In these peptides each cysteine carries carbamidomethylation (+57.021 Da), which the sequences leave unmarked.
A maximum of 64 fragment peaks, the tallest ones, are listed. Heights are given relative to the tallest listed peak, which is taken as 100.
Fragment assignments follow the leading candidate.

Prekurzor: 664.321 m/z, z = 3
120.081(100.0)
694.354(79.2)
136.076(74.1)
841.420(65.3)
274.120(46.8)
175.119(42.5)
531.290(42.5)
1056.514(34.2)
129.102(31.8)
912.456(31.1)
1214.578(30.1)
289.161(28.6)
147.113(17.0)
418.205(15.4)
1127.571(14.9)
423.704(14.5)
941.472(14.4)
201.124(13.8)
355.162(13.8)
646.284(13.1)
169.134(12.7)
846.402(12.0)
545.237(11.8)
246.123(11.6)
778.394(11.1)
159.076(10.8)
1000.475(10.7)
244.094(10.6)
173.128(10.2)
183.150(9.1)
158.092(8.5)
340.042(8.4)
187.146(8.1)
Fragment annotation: 175.119 y1+ +R, 289.161 y2+ +N, 418.205 y3+ +E, 531.290 y4+ +L, 694.354 y5+ +Y, 841.420 y6+ +F, 912.456 y7+ +A, 1056.514 y9+ +GS, 1214.578 y11+ +SA, 545.237 b5-H2O+, 646.284 b6-H2O+, 846.402 b8-H2O+, 158.092 a2+, 159.076 int SA, 173.128 int IS-CO, 201.124 int IS, 244.094 int EN, 120.081 immonium F, 136.076 immonium Y
Interpretation: QGDVYTISAGSAFYLENR - 0.99
Calculated monoisotopic mass: 1989.9432 Da
Explained intensity: 74%
Cleavages seen: 9 of 17
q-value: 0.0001
Protein's organism: Solanum lycopersicum
Observed mass: 1989.941 Da
Order taken from the database: Q1-I7, S8-A9, G10-S11

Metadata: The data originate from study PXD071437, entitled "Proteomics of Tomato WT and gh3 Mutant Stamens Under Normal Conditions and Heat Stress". Sample organism: Solanum lycopersicum. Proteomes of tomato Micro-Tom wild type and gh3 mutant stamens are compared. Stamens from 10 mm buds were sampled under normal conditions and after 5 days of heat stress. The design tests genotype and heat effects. Experimental condition: strain: Micro-Tom; material: stamens from 10 mm floral buds. Protein cleavage by trypsin. Measured on Q Exactive.